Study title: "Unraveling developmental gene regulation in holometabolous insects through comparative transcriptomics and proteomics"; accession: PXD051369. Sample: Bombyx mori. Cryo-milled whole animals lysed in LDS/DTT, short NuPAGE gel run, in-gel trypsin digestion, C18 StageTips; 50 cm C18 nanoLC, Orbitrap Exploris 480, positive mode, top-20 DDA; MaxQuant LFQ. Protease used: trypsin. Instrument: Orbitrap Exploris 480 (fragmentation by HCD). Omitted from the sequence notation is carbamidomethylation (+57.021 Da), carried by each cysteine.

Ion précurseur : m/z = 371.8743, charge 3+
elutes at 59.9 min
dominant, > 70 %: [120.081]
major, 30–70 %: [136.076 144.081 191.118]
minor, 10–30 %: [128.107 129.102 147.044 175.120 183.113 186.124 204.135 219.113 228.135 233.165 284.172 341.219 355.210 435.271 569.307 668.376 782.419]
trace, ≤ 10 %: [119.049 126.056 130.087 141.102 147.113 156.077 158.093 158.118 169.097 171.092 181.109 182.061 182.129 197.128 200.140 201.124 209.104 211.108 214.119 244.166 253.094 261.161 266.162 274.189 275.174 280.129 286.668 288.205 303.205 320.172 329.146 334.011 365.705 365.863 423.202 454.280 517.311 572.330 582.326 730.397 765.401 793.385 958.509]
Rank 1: AFINVDVAHK
Probability correct: 99%
Alternatives: none close
Mods: none
Molecular formula: C51H80N14O14
Precursor error: +2.9 ppm
Share of listed intensity explained: 42%
Bonds covered: 8 of 9
Precursor neutral mass: 1112.601 Da
Residues the ladder does not order: A1-F2
Peak annotations: 120.081 imm(F), 129.102 y1-H2O, 130.087 y1-NH3, 147.113 y1, 191.118 a2, 219.113 b2, 266.162 y2-H2O, 284.172 y2, 329.146 internal NVD, 355.210 y3, 423.202 internal DVAH, 454.280 y4, 569.307 y5, 668.376 y6, 782.419 y7
Likely also present: YQVHDISAHFIR, 4+, precursor 372.19. Ions: 175.120 y1, 288.205 y2, 435.271 y3, 572.330 y4, 730.397 y6, 958.509 y8